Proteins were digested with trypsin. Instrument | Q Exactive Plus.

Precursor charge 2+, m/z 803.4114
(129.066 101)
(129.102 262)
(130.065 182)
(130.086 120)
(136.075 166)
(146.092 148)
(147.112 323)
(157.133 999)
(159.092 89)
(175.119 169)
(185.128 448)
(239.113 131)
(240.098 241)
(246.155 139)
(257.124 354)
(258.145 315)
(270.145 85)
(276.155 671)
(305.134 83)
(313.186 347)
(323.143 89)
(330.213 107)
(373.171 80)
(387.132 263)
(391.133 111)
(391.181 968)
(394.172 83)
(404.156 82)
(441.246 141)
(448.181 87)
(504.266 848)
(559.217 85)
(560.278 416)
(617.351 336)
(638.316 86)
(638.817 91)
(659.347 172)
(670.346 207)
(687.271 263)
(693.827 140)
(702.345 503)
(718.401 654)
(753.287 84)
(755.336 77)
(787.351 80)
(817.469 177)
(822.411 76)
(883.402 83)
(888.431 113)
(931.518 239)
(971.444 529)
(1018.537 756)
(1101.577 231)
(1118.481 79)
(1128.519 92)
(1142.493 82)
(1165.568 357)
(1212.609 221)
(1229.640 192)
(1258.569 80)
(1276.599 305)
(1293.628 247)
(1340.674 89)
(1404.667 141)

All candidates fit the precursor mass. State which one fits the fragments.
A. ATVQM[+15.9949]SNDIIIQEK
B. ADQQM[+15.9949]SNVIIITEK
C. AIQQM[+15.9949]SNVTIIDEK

C

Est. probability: 99%
Ions assigned: 129.102 -> y1-H2O; 130.086 -> y1-NH3; 147.112 -> y1; 157.133 -> a2; 185.128 -> b2; 257.124 -> int(QQ); 258.145 -> y2-H2O; 276.155 -> y2; 313.186 -> b3; 373.171 -> y3-H2O; 391.181 -> y3; 404.156 -> int(QQM[+15.9949]); 441.246 -> b4; 504.266 -> y4; 617.351 -> y5; 638.316 -> y11-H2O²⁺; 638.817 -> y11-NH3²⁺; 702.345 -> y12-H2O²⁺; 718.401 -> y6; 817.469 -> y7; 888.431 -> b8; 931.518 -> y8; 971.444 -> b9-H2O; 1018.537 -> y9; 1101.577 -> y10-CH4SO; 1165.568 -> y10; 1229.640 -> y11-CH4SO; 1276.599 -> y11-NH3; 1293.628 -> y11; 1404.667 -> y12-NH3